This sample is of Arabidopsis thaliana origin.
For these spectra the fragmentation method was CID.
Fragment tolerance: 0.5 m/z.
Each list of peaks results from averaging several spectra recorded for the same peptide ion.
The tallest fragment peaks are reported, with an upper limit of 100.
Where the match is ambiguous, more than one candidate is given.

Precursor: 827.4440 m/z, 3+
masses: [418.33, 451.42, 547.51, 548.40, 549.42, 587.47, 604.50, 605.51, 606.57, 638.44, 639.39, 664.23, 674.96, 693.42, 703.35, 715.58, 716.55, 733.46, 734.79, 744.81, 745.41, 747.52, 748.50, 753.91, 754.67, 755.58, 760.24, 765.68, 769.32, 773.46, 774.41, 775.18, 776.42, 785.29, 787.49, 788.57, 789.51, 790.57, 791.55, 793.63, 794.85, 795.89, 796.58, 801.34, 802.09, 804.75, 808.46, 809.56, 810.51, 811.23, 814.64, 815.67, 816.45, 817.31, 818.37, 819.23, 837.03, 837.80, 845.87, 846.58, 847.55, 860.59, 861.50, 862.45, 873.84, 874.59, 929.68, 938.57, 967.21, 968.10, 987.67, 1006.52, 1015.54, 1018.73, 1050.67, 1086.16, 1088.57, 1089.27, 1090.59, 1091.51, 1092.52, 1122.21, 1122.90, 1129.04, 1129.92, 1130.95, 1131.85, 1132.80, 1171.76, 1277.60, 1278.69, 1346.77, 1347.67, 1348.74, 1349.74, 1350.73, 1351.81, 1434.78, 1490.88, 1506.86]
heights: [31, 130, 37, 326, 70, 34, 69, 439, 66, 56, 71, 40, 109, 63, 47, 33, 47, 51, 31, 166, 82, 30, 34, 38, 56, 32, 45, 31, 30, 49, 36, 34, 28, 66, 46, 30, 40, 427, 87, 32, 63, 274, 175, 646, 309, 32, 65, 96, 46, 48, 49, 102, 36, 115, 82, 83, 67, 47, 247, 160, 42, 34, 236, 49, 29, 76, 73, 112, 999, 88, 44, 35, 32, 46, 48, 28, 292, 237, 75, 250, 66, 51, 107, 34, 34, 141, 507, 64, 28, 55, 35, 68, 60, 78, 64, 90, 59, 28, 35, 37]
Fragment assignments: y1 = 451.42, y2 = 548.40, y3 = 605.51, y4 = 733.46, y5 = 790.57, y6 = 861.50, y13++ = 795.89, b3 = 693.42, b7 = 1091.51, b8 = 1277.60, b9 = 1348.74, b9++ = 674.96, b11 = 1506.86, b15++ = 938.57, b16++ = 967.21, b12-H2O++ = 801.34, y12++ or b11-H2O++ = 744.81, b13++ or y14++ = 845.87, y2 iso1 = 549.42, y3 iso1 = 606.57, y5 iso1 = 791.55, y6 iso1 = 862.45, b7 iso1 = 1092.52, b8 iso1 = 1278.69, b9 iso1 = 1349.74
What it could be:
1. (itraq8)-NNC(cam)PTTVWAGTLAGQGPK(itraq8)	0.99
Elemental formula: C94[13C]14H174N30[15N]2O32S
Theoretical neutral mass: 2479.3103 Da
Organism: Arabidopsis thaliana
Residues the ladder does not order: N1-C3, P4-T5, T6-V7, G10-T11